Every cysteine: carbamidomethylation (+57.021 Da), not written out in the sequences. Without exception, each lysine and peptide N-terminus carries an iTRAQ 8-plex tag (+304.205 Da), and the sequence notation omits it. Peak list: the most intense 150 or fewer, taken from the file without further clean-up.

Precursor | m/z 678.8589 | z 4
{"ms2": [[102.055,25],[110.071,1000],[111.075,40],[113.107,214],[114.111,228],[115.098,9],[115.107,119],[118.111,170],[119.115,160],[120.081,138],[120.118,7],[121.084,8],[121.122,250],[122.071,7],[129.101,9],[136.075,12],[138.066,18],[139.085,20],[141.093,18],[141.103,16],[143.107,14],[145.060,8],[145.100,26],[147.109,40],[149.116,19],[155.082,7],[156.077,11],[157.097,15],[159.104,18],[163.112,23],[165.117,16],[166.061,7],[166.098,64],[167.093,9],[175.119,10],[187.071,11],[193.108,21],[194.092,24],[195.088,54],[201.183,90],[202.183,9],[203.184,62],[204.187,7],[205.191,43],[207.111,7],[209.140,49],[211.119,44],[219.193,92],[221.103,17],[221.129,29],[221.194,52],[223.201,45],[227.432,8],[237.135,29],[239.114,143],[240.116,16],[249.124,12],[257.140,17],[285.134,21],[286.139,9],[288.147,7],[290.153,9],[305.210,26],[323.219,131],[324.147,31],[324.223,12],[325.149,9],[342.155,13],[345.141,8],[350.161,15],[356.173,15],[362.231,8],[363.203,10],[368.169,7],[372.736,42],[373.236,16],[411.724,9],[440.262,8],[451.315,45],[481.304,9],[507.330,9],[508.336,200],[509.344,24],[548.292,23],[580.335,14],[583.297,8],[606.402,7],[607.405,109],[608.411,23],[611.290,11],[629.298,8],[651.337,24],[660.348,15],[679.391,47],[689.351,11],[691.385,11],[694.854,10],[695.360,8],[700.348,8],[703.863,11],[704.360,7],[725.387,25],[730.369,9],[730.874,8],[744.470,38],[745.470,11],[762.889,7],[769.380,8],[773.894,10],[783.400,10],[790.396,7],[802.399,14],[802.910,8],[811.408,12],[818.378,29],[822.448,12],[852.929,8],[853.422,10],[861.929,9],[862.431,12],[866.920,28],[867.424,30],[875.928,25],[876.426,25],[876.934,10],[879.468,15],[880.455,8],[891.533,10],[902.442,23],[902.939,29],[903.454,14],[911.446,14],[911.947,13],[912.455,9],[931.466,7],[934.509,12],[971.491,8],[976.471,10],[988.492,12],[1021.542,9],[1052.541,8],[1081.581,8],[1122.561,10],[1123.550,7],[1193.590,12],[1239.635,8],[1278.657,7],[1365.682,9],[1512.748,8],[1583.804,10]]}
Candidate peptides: {"HTFSGVASVESASGEAFHVGK": 0.90}
Formula: C106[13C]14H186N32[15N]2O37
Monoisotopic mass: 2711.4129 Da
Bond coverage: 9 of 20
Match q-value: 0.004
Order not shown by the fragments: H1-E10, A12-G14
Fragment annotation: H immonium at 110.071; tag reporter at 121.122; tag reporter at 114.111; tag reporter at 113.107; y2+ at 508.336; tag reporter at 118.111; tag reporter at 119.115; tag reporter at 115.107; y3+ at 607.405; internal HV-CO at 209.140; y1+ at 451.315; y4++ at 372.736; H immonium isotope at 111.075; y4+ at 744.470; b15-H2O++ isotope at 867.424; internal TF-CO at 221.129; internal HV at 237.135; b16-H2O++ isotope at 902.939; b15-H2O++ at 866.920; tag ion at 305.210; b15++ at 875.928; E immonium at 102.055; b15++ isotope at 876.426; y2+ isotope at 509.344; b10-H2O++ at 651.337; y3+ isotope at 608.411; b16-H2O++ at 902.442; internal FH at 285.134; internal FH-CO at 257.140; y4++ isotope at 373.236; internal GV at 157.097; internal AFH at 356.173; b10++ at 660.348; b14-H2O++ at 802.399; b16++ at 911.446; b16++ isotope at 911.947; b14++ at 811.408; internal TF at 249.124; y4+ isotope at 745.470; internal GE at 187.071; b11++ at 703.863; b13-H2O++ at 773.894; b20-H2O++ at 1122.561; b15++ 2nd isotope at 876.934; b11-H2O++ at 694.854; y5+ at 891.533; b16++ 2nd isotope at 912.455; internal GV-CO at 129.101; internal FH isotope at 286.139; b12-H2O++ at 730.369; internal ASGE at 345.141; b12-H2O++ isotope at 730.874; internal SG at 145.060; b11-H2O++ isotope at 695.360; tag reporter at 120.118; b11++ isotope at 704.360

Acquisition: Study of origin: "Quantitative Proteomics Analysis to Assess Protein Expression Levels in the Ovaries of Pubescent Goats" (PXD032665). The sample was taken from Capra hircus. The sample: strain: Anhui white goat; material: ovary; itraq mix: prepubertal and pubertal ovaries. Proteins were cut into peptides with trypsin. The spectra were recorded on Q Exactive HF.